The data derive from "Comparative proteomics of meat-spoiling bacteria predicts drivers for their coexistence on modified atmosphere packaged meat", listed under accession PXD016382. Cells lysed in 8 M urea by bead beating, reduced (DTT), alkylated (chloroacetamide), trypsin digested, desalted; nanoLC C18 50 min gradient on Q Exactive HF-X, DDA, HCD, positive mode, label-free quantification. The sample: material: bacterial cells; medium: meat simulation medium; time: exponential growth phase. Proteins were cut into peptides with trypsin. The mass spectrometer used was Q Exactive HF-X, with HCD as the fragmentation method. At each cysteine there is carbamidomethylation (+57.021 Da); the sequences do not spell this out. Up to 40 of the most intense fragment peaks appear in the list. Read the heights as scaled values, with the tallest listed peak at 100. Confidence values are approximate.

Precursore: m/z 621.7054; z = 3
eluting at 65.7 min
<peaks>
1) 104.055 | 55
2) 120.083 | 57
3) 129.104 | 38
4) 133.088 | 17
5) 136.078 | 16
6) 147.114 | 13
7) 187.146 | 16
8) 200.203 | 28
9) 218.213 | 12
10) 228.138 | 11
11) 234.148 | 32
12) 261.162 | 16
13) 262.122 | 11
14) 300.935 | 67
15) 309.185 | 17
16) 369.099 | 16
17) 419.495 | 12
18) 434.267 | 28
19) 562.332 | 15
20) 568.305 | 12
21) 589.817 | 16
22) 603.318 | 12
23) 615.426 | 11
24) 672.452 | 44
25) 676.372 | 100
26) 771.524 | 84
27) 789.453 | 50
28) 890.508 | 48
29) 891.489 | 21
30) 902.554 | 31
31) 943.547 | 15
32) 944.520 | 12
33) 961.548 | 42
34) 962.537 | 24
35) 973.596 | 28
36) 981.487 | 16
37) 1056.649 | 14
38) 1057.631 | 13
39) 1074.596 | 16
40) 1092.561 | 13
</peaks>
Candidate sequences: {"KLFLLGVMATLNQSLSK": 0.99}
Mods: none
Formula: C85H147N21O23S
Theoretical neutral mass: 1862.0699 Da
Explained intensity: 70%
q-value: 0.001
Source protein: Translation initiation factor IF-2 (infB, A0AAW9JZQ6)
Location: 270-286
Protein's organism: Carnobacterium maltaromaticum
Order not shown by the fragments: K1-L5, S14-L15
Marked peaks:
  104.06 imm M
  120.08 imm F
  129.10 y1-H2O
  147.11 y1
  228.14 LN internal
  234.15 y2
  261.16 LF internal
  434.27 y4
  562.33 y5
  615.43 b5
  672.45 b6
  676.37 y6
  771.52 b7
  789.45 y7
  890.51 y8
  902.55 b8
  943.55 y9-H2O
  944.52 y9-NH3
  961.55 y9
  973.60 b9
  1056.65 b10-H2O
  1057.63 b10-NH3
  1092.56 y10